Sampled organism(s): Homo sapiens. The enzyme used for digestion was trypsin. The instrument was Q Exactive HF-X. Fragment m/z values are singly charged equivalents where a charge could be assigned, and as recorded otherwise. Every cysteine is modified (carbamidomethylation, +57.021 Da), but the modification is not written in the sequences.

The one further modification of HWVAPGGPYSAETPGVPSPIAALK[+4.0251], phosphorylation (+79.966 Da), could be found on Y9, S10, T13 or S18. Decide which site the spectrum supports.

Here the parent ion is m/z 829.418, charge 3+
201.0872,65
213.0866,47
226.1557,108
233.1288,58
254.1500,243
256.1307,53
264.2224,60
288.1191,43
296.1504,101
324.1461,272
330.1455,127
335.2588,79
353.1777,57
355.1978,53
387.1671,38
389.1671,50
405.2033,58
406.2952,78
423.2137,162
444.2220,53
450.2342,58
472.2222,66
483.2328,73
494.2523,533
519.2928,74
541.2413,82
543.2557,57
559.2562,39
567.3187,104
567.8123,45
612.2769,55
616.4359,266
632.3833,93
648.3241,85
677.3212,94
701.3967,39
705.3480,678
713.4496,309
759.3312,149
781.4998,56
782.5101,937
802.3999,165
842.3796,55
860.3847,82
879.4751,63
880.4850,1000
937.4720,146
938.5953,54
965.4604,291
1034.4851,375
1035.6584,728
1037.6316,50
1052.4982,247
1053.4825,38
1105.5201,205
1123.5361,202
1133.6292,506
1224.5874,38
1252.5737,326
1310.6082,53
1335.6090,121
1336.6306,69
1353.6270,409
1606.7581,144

Compatible with y_8 at 880.4850, y_11 at 1133.6292 and b_13 at 1353.6270: S18. Not compatible: T13. Agreement with y_8 at 880.4850, y_11 at 1133.6292 and b_13 at 1353.6270 is found for S18 but not for S10. Judged by y_8 at 880.4850, y_11 at 1133.6292 and b_13 at 1353.6270, the fit is to S18 and not to Y9. The modification is assigned to S18: HWVAPGGPYSAETPGVPS[+79.9663]PIAALK[+4.0251].

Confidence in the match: 99%
Fragment assignments: 880.4850 [y_8] | 782.5101 [y_8-H3PO4] | 1035.6584 [y_11-H3PO4] | 705.3480 [b_7] | 494.2523 [b_4] | 1133.6292 [y_11] | 1353.6270 [b_13] | 1034.4851 [b_10-H2O] | 1252.5737 [b_12] | 965.4604 [b_9] | 324.1461 [b_2] | 616.4359 [y_6] | 1052.4982 [b_10] | 254.1500 [int PGV] | 1105.5201 [b_11-H2O] | 1123.5361 [b_11] | 802.3999 [b_8] | 423.2137 [b_3] | 937.4720 [a_9] | 1606.7581 [b_16] | 1335.6090 [b_13-H2O] | 567.3187 [y_11^2] | 677.3212 [b_13^2] | 648.3241 [b_6] | 335.2588 [y_3] | 406.2952 [y_4] | 483.2328 [b_9^2] | 472.2222 [int PGGPY] | 201.0872 [int AE] | 264.2224 [y_2] | 405.2033 [b_3-H2O] | 353.1777 [b_7^2] | 938.5953 [y_10-H3PO4] | 355.1978 [int TPGV] | 256.1307 [int TPG] | 389.1671 [int SAET] | 288.1191 [int SAE] | 559.2562 [int PGGPYS] | 1224.5874 [a_12]